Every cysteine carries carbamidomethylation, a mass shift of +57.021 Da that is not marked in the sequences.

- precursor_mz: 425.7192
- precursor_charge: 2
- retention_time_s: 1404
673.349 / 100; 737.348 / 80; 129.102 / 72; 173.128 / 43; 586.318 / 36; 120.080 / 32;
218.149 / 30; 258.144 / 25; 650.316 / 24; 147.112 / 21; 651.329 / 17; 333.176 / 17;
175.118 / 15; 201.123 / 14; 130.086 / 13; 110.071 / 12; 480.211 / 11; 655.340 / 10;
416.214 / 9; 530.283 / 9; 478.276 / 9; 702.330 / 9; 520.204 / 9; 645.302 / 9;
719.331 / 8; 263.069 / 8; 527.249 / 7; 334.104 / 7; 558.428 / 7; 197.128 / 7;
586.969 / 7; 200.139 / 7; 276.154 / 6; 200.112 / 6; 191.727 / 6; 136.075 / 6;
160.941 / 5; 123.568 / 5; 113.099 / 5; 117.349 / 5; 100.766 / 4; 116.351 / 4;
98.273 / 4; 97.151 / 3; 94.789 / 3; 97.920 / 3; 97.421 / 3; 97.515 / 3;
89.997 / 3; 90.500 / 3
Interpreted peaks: 129.102: y1-H2O; 130.086: y1-NH3; 147.112: y1; 173.128: a2; 200.139: y2-H2O; 201.123: b2; 218.149: y2; 258.144: b3; 333.176: y3; 334.104: int M[+15.9949]DA; 416.214: y4-CH4SO; 480.211: y4; 586.318: y6-CH4SO; 650.316: y6; 673.349: y7-CH4SO; 719.331: y7-H2O; 737.348: y7
Candidate sequences:
1. ISGLM[+15.9949]DAK (0.99)
Theoretical neutral mass: 849.4266 Da; Intensity explained: 68%; Bonds covered: 7 of 7; Source protein: Peptidase S45, penicillin amidase (Fjoh_0502, A5FMN7)

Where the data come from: The sample was sourced from Flavobacterium johnsoniae UW101. The sample: strain: UW101; extract: SDS-PAGE gel bands, trypsin digest. Proteins were subjected to digestion with trypsin. These spectra were measured on Orbitrap Fusion Lumos.